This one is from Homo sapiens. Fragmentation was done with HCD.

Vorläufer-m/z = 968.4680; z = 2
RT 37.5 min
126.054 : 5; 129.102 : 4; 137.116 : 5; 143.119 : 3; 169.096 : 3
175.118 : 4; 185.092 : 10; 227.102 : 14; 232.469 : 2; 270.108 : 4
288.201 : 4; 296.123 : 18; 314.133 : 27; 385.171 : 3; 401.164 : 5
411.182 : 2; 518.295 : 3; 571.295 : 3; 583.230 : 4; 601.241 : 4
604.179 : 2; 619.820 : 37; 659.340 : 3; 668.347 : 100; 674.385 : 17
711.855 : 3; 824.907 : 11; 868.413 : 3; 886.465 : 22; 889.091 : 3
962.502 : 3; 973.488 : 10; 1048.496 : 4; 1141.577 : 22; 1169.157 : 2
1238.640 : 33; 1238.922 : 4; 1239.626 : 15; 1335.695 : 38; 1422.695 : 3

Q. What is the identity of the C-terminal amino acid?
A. That is arginine (R).

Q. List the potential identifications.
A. EASPESPPPASPDGVTEIR (99%)

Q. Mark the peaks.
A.
mz,ion
175.118,y1
288.201,y2
518.295,y4
674.385,y6
886.465,y8
973.488,y9
1141.577,y11
571.295,y11^2+
1238.640,y12
619.820,y12^2+
1335.695,y13
668.347,y13^2+
1422.695,y14
711.855,y14^2+
824.907,y16^2+
868.413,y17^2+
385.171,b4
601.241,b6
659.340,y13-H2O^2+
270.108,b3-H2O
583.230,b6-H2O
169.096,internal PA
185.092,internal SP
227.102,internal PE
296.123,internal SPE-H2O
314.133,internal SPE
401.164,internal SPES
411.182,internal PESP

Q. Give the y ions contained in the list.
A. y1, y2, y4, y6, y8, y9, y11, y12, y13, y14, y16 and y17.

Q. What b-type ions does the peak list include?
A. b4 and b6.

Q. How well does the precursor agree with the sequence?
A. The deviation from the calculated m/z of 968.4684 is -0.4 ppm.

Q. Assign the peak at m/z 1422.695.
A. It is y14 at m/z 1422.695: the last 14 residues (SPPPASPDGVTEIR), charge 1+.